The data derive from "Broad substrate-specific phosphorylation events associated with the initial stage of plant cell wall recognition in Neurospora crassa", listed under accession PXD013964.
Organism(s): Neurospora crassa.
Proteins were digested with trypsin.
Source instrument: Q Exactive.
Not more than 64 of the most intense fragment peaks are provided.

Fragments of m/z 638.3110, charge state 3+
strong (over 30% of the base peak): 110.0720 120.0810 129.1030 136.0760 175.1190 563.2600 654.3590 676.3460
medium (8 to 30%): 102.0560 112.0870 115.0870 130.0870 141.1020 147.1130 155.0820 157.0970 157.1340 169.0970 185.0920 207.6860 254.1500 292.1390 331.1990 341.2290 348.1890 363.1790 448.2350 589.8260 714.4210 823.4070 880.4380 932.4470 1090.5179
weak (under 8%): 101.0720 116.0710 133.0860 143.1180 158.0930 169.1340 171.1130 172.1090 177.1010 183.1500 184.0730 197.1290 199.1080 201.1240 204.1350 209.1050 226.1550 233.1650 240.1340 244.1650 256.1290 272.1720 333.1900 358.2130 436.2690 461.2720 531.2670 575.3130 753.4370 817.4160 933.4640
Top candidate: ALRPTDYDTGFLDC(cam)LR, high
Elemental formula: C83H129N23O27S | Calculated mass: 1911.9149 Da | Precursor mass error: -1.9 ppm | Share of listed intensity explained: 41% | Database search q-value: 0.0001 | From protein: Glucosamine 6-phosphate N-acetyltransferase (NCU01902, Q7SHA4) | Protein positions: 29-44 | Precursor neutral mass: 1911.911 Da
Ions assigned: imm R-NH3 = 112.0870, imm F = 120.0810, imm Y = 136.0760, a2 = 157.1340, y1-NH3 = 158.0930, y1 = 175.1190, b3 = 341.2290, y3 = 448.2350, y4 = 563.2600, b6 = 654.3590, y5 = 676.3460, b7 = 817.4160, y6 = 823.4070, y7 = 880.4380, b8 = 932.4470, b10 = 1090.5179